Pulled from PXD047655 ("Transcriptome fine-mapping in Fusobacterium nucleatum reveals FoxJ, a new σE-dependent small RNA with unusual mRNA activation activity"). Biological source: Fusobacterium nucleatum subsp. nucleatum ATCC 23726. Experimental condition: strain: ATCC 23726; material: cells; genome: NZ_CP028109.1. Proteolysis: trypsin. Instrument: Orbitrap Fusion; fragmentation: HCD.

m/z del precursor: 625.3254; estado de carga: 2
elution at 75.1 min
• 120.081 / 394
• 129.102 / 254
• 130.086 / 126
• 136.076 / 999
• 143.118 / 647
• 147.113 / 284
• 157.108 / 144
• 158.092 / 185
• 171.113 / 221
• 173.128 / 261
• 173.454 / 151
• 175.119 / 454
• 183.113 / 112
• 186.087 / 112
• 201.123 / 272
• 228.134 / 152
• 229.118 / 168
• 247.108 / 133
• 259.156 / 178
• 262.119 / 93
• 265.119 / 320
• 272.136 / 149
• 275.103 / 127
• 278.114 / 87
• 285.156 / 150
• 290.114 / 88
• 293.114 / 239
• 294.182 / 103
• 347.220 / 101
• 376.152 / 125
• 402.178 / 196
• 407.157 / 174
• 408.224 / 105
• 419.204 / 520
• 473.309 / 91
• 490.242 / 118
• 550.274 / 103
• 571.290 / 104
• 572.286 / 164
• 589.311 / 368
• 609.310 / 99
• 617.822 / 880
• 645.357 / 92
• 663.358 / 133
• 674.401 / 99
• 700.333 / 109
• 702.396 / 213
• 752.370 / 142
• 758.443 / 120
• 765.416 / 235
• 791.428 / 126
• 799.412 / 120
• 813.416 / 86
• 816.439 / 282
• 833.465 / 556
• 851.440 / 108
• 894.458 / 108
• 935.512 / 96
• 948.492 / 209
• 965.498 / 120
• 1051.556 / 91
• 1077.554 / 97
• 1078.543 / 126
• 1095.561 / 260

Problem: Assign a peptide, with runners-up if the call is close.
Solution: GLNAEYENLVK (99%)

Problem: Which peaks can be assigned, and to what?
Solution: 147.11 [y1+], 473.31 [y4+], 765.42 [y6+], 894.46 [y7+], 965.50 [y8+], 171.11 [b2+], 285.16 [b3+], 129.10 [y1-H2O+], 130.09 [y1-NH3+], 143.12 [a2+], 407.16 [int(YEN)], 136.08 [immonium Y]